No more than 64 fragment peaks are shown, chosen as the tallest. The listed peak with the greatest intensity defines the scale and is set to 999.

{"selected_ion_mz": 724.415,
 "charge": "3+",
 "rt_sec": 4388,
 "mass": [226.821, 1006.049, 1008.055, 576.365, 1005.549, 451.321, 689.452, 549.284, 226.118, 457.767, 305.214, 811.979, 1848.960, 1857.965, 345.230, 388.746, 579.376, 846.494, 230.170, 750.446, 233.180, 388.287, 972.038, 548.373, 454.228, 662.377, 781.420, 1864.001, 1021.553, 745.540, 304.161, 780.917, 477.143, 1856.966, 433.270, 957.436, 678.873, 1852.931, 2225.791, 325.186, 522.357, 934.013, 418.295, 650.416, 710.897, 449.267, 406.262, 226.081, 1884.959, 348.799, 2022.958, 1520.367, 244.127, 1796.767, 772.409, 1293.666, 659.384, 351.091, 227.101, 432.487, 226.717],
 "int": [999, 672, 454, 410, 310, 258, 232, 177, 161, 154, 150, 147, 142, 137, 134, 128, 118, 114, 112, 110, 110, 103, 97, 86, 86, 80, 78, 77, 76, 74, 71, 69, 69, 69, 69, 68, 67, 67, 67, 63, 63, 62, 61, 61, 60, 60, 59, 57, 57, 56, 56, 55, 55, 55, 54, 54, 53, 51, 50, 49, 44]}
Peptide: (tmtpro)-EDLLASGRGELFGAK(tmtpro) [probable, 90%]
Modified residues: a TMTpro tag on the N-terminus and a TMTpro tag on K15; Bonds covered: 6 of 14; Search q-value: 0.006; Neutral mass: 2170.223 Da; Stretches of unproven order: E1-D2, L4-A5, S6-F12
Peak annotations:
| m/z | ion |
|---|---|
| 305.21 | intact tag |
| 406.26 | a1 |
| 451.32 | y1 |
| 522.36 | y2 |
| 549.28 | b2 |
| 579.38 | y3 |
| 662.38 | b3 |
| 811.98 | y13++ |
| 846.49 | b5 |

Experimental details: The digest was prepared with trypsin. Acquisition instrument: Orbitrap Fusion Lumos.